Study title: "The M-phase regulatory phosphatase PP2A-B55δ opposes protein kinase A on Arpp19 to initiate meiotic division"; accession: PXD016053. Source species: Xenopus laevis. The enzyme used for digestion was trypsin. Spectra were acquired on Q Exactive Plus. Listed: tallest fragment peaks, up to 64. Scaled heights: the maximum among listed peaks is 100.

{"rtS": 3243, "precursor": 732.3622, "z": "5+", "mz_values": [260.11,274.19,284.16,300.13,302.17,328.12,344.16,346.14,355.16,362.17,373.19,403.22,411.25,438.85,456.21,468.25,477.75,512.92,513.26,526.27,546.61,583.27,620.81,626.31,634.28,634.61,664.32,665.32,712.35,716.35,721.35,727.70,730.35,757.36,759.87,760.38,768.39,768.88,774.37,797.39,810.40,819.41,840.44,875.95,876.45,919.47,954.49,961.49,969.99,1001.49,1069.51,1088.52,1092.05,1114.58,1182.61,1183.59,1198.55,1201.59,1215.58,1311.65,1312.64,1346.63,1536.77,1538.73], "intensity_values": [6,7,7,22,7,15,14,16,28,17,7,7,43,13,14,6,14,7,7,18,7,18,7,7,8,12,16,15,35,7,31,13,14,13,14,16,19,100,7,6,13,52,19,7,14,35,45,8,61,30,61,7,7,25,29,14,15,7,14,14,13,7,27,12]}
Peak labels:
mz,ion
260.11,internal-MQ
274.19,y2
284.16,internal-TSI-H2O
302.17,internal-TSI
344.16,internal-PYT-H2O
346.14,internal-SGSN
355.16,internal-PQE
362.17,internal-PYT
373.19,b3
403.22,internal-TSIT
411.25,y3
456.21,internal-TPQE
468.25,internal-PQEI
477.75,y7^2+
512.92,y12^3+
526.27,y4
546.61,y13^3+
583.27,internal-PQEIN[Deamidated]
620.81,b11-H2O^2+
664.32,b12-H2O^2+
712.35,y5
721.35,b13-H2O^2+
730.35,b13^2+
759.87,y12-H2O^2+
760.38,y12-NH3^2+
768.88,y12^2+
774.37,b6
810.40,y13-H2O^2+
819.41,y13^2+
840.44,y6
875.95,y14^2+
876.45,y14^2+ iso1
919.47,y15^2+
954.49,y7
961.49,y16-NH3^2+
969.99,y16^2+
1001.49,b8
1069.51,y8
1114.58,b9
1182.61,y9
1183.59,b10-H2O
1201.59,b10
1311.65,y10
1536.77,y12
1538.73,b14-H2O
Interpretation: IMQTYHINISGSNPYTSITPQEIN[Deamidated]NKWDHVR - highly likely
Modified residues: deamidation on N24; Mass error: +1.8 ppm; Explained intensity: 81%; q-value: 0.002